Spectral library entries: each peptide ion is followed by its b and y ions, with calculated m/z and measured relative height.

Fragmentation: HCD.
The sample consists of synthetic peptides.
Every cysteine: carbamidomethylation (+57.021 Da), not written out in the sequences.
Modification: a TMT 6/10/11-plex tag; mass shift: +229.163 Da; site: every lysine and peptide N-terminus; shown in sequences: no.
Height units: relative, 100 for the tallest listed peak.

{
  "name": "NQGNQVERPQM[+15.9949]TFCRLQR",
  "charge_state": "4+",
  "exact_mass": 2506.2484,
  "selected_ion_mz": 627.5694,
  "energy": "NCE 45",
  "mz_values": [175.1190, 286.6850, 303.1775, 344.2131, 366.7003, 416.2616, 440.2345, 472.2717, 490.7584, 529.2932, 578.3071, 643.3361, 690.8627, 732.3934, 764.3804, 771.3947, 778.3862, 819.4036, 870.4631, 999.5057, 1046.5044],
  "intensity_values": [100, 5, 13, 52, 3, 23, 46, 37, 9, 38, 11, 44, 5, 5, 5, 32, 4, 5, 11, 13, 17],
  "ion": ["y1", "y4^2", "y2", "b1", "y5^2", "y3", "y6^2", "b2", "y7^2", "b3", "b8^2", "b4", "b10^2", "y5", "b11^2", "b5", "b17^3", "y12^2", "b6", "b7", "b15^2"]
}

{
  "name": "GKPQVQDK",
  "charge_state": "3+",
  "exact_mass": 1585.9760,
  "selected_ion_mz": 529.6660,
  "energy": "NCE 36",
  "mz_values": [287.1917, 322.7284, 376.2757, 435.2841, 472.2741, 484.8183, 491.3027, 548.8476, 606.3611, 619.3613, 644.4496, 650.9031, 718.4297, 846.4882, 943.5410],
  "intensity_values": [5, 32, 100, 39, 9, 19, 23, 12, 42, 35, 14, 7, 16, 5, 47],
  "ion": ["b1", "b2^2", "y1", "b4^2", "y6^2", "b5^2", "y2", "b6^2", "b7^2", "y3", "b2", "y7^2", "y4", "y5", "y6"]
}

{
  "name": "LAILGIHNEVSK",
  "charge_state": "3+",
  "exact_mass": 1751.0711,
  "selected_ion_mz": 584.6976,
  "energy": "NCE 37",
  "mz_values": [343.2543, 376.2757, 414.2914, 463.3078, 471.7639, 474.3156, 527.3754, 531.3371, 556.8167, 562.3762, 595.8584, 613.3588, 640.4595, 645.3926, 688.9086, 691.4188, 697.4810, 705.4193, 805.4617, 810.5651, 942.5206, 947.6240, 1112.6261],
  "intensity_values": [7, 14, 17, 56, 24, 24, 29, 23, 1, 39, 23, 2, 18, 4, 1, 33, 100, 1, 57, 62, 8, 2, 2],
  "ion": ["b1", "y1", "b2", "y2", "y6^2", "b7^2", "b3", "b8^2", "y8^2", "y3", "b9^2", "y9^2", "b4", "b10^2", "b11^2", "y4", "b5", "y11^2", "y5", "b6", "y6", "b7", "y8"]
}

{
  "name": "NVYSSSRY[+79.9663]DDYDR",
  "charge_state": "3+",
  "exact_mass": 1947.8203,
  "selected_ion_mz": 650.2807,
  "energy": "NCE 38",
  "mz_values": [175.1190, 290.1459, 344.2131, 443.2816, 453.2092, 512.2747, 568.2361, 585.2166, 606.3448, 628.7326, 633.7895, 672.2486, 683.2631, 691.3030, 693.3769, 748.8165, 753.7803, 780.4089, 803.3145, 830.3481, 867.4410, 887.8616, 926.2928, 1343.4900],
  "intensity_values": [100, 7, 26, 39, 58, 7, 21, 2, 17, 1, 2, 3, 9, 14, 10, 38, 3, 6, 2, 5, 1, 15, 8, 1],
  "ion": ["y1", "y2", "b1", "b2", "y3", "b7^2", "y4", "y8^2", "b3", "y9^2", "b8^2", "y10^2", "y5", "b9^2", "b4", "b10^2", "y11^2", "b5", "y12^2", "b11^2", "b6", "b12^2", "y6", "y10"]
}

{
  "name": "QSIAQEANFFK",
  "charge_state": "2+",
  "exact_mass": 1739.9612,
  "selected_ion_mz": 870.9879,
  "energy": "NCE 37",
  "mz_values": [358.2288, 376.2757, 428.2499, 445.2608, 523.3442, 558.3448, 629.3820, 670.4125, 757.4406, 784.4555, 855.4926, 886.4832, 957.5203, 984.5352, 1071.5632, 1112.5938, 1183.6309, 1218.6316, 1296.7150, 1365.7001, 1383.7469],
  "intensity_values": [80, 71, 1, 100, 50, 62, 57, 34, 45, 30, 36, 45, 22, 22, 28, 16, 28, 13, 7, 8, 17],
  "ion": ["b1", "y1", "y5^2", "b2", "y2", "b3", "b4", "y3", "b5", "y4", "y5", "b6", "b7", "y6", "b8", "y7", "y8", "b9", "y9", "b10", "y10"]
}